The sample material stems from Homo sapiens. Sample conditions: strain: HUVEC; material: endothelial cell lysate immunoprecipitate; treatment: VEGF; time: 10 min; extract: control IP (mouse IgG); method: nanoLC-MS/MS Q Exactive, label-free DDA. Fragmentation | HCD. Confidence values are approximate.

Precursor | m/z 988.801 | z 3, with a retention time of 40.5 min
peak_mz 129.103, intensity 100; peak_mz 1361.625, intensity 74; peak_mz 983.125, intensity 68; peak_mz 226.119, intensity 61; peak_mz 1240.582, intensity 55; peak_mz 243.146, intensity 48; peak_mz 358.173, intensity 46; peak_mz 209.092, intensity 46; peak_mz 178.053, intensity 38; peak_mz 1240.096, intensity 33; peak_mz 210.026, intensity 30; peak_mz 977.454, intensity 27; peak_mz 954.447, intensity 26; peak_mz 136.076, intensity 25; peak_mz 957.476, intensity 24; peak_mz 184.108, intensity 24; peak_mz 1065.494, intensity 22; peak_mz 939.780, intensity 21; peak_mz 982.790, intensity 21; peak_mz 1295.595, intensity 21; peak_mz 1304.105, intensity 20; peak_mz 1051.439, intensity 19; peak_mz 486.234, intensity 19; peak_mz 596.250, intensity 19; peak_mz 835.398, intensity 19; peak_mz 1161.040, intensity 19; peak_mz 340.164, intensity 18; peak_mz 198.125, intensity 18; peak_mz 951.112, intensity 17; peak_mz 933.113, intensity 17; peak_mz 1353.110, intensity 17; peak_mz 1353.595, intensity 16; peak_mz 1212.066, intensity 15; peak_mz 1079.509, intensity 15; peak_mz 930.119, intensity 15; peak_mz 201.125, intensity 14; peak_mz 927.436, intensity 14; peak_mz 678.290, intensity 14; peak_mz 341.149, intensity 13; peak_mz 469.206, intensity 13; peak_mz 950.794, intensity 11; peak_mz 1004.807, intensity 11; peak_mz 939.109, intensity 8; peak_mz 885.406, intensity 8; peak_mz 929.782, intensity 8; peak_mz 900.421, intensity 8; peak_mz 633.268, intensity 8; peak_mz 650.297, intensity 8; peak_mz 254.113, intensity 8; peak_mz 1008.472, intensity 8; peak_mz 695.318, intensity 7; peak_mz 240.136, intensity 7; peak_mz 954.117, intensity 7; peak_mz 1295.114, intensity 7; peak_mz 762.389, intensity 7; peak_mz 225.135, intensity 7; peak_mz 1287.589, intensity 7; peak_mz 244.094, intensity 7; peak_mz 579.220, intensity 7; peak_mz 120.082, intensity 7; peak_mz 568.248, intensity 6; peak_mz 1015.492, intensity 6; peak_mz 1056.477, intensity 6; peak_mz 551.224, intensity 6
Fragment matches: 1361.625 [y24++], 983.125 [precursor-NH3+++], 226.119 [b2-NH3+], 243.146 [b2+], 358.173 [b3+], 1240.096 [y22++], 136.076 [imm Y], 957.476 [y17++], 1065.494 [b18++], 982.790 [precursor-H2O+++], 1295.595 [y23-NH3++], 1304.105 [y23++], 1051.439 [b9+], 486.234 [b4+], 835.398 [y8+], 1161.040 [y20++], 340.164 [b3-H2O+], 1353.110 [y24-NH3++], 1079.509 [y19++], 201.125 [internal-TV], 341.149 [b3-NH3+], 469.206 [b4-NH3+], 1295.114 [y23-H2O++], 225.135 [b2-H2O+], 244.094 [internal-DQ], 120.082 [imm F], 1056.477 [b18-H2O++]
Suggested sequence: NKDQGTYEDYVEGLRVFDKEGNGTVM
Probability: 0.90
Modified residues: none; Bonds covered: 7 of 25; Measured neutral mass: 2963.381 Da